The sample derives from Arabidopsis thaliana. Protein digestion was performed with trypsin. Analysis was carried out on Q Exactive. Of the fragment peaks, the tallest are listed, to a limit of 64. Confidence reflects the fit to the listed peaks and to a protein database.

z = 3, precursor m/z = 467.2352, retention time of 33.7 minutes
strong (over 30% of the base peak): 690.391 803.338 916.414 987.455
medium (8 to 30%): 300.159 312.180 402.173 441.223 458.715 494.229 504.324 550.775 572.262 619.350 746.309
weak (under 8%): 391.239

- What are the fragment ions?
  y2 +HR	312.180
y3 +E	441.223
y4 +M	572.262
y5 +C(+71.04)	746.309
y6 +G	803.338
y6++	402.173
y7 +L	916.414
y7++	458.715
y8 +A	987.455
y8++	494.229
y9++ +I	550.775
b3 +DAL	300.159

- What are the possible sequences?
  DALIALGC(+71.04)MEHR - 90%

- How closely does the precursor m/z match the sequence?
  Taking 467.2322 as the calculated m/z, the error equals +6.4 ppm.

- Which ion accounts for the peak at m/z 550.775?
  The signal at m/z 550.775 is annotated y9++: the last 9 residues (IALGCMEHR), charge 2+.

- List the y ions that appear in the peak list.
  y2, y3, y4, y5, y6, y7, y8 and y9.

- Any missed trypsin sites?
  None were missed.